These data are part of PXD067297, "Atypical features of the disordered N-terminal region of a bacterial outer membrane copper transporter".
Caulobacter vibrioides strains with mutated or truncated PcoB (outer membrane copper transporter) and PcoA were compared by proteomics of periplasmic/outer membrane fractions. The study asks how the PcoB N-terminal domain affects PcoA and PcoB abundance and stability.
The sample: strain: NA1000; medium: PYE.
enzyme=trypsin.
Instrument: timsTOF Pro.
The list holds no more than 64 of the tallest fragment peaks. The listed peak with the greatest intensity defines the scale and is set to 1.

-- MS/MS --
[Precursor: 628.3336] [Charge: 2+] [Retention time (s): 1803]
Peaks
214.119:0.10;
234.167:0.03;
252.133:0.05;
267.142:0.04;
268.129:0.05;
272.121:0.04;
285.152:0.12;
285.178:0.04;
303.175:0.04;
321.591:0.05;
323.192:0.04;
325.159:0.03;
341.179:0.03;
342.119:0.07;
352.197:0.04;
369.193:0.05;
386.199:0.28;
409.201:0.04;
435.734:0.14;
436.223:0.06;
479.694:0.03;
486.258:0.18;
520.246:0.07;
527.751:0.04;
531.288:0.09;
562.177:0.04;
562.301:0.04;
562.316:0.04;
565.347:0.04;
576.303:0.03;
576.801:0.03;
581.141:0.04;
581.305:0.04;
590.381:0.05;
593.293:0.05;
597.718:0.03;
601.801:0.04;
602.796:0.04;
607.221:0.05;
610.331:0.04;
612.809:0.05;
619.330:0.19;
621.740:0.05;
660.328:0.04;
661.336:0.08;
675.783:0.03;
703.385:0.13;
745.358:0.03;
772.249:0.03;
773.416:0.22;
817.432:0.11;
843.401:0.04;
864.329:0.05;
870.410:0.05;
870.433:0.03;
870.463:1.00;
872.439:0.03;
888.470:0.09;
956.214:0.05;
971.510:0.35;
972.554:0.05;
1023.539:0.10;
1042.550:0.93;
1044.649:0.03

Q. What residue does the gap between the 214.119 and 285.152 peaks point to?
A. The spacing of 71.033 matches alanine (A), whose residue mass is 71.037.

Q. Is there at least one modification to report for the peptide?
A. Negative.

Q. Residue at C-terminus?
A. R, that is, arginine.

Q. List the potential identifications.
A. NVATPLEIDGAR
ID confidence: 99%

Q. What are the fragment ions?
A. b2 214.119; b3-H2O 267.142; b3-NH3 268.129; b3 285.152; y3 303.175; b4 386.199; y8^2 435.734; y9^2 486.258; y5 531.288; y11-H2O^2 562.316; precursor-H2O^2 619.330; y6 660.328; y7 773.416; y8 870.463; y9 971.510; y10 1042.550

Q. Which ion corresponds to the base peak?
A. m/z 870.463 represents y8, namely the last 8 residues (PLEIDGAR), charge 1+.